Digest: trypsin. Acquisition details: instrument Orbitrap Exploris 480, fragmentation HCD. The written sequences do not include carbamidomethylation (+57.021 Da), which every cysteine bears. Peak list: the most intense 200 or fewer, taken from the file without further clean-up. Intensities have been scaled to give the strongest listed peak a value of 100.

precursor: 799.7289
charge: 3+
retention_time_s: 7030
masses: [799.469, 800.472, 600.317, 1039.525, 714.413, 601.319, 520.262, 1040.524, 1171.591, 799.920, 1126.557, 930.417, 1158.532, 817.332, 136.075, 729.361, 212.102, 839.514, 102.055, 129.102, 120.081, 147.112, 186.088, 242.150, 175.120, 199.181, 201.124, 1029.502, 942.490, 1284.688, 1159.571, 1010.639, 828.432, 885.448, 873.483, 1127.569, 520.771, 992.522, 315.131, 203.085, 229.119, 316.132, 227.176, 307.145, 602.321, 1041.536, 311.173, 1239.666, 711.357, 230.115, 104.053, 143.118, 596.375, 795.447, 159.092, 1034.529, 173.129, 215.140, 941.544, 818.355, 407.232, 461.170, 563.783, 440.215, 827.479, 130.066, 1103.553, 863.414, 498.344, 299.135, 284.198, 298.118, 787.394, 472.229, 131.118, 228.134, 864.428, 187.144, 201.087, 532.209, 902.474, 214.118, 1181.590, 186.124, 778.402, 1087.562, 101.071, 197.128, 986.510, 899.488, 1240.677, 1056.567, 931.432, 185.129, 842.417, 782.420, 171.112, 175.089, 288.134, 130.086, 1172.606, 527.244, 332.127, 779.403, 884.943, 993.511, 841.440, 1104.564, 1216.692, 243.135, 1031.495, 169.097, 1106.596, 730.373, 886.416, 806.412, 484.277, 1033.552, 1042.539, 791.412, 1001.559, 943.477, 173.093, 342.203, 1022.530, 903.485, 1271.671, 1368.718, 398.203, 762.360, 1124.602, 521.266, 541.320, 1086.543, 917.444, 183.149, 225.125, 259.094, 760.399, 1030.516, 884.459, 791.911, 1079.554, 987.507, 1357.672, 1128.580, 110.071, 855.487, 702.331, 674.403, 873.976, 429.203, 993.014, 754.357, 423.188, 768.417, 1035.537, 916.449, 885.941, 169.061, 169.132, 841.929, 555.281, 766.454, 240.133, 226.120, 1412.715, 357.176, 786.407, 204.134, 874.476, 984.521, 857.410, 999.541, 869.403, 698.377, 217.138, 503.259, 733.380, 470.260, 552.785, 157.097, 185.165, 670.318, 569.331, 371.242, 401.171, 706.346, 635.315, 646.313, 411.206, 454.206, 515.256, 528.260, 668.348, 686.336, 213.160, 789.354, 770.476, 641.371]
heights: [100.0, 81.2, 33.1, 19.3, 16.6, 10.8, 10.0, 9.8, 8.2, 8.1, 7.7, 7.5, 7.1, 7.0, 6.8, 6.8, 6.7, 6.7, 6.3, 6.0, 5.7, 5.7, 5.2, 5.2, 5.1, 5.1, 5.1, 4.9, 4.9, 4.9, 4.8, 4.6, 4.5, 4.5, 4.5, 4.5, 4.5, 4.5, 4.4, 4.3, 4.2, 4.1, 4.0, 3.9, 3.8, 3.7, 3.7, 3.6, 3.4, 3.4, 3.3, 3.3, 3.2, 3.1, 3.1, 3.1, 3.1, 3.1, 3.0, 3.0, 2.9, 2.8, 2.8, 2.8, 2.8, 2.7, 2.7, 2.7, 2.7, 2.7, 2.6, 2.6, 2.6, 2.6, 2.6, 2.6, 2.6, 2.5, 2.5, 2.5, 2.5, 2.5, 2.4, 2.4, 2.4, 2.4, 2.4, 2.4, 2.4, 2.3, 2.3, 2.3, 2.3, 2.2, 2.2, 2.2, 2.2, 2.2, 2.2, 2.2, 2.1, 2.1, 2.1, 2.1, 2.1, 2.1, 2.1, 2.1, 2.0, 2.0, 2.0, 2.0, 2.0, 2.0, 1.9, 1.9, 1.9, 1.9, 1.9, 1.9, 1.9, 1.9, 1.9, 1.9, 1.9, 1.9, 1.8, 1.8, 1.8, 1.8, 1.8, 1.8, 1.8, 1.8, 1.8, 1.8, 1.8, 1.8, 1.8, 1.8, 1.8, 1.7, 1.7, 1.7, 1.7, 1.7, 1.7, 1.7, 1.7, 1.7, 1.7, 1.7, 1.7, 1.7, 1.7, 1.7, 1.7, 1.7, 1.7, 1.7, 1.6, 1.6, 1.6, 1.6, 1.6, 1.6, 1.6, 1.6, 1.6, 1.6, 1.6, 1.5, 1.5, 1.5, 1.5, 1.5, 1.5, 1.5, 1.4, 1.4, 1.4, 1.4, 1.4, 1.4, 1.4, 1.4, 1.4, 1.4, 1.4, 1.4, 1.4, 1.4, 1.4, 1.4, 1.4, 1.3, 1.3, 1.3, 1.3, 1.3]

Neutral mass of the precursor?
By the relation M = (m/z − 1.00728) × 3, M is 2396.165 Da.

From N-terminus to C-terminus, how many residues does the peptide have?
22 residues.

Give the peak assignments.
mz,ion
147.112,y1 +K
307.145,y2 +C
503.259,y4 +PV
600.317,y5 +P
729.361,y6 +E
828.432,y7 +V
1039.525,y9 +PN
520.262,y9 2+
1126.557,y10 +S
563.783,y10 2+
203.085,b2 +MA
332.127,b3 +E
461.170,b4 +E
532.209,b5 +A
817.332,b8 +GLD
930.417,b9 +L
1029.502,b10 +V
1158.532,b11 +E
129.102,y1-H2O
130.086,y1-NH3
711.357,y6-H2O
782.420,y14-NH3 2+
175.089,a2
242.150,AGL internal
299.135,SPN internal
311.173,PNV internal
342.203,LDL internal
357.176,AGLD internal
398.203,SPNV internal
440.215,PNVE internal
102.055,imm(E)
104.053,imm(M)
601.319,y5 13C
602.321,y5 13C2
1040.524,y9 13C
1041.536,y9 13C2
1042.539,y9 13C3
1127.569,y10 13C
1128.580,y10 13C2

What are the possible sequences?
1. MAEEAGLDLVEISPNVEPPVCK	99%

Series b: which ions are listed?
b2, b3, b4, b5, b8, b9, b10 and b11.

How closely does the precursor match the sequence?
+1.9 ppm, based on a calculated m/z of 799.7274.

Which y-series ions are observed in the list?
y1, y2, y4, y5, y6, y7, y9 and y10.

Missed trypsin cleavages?
None.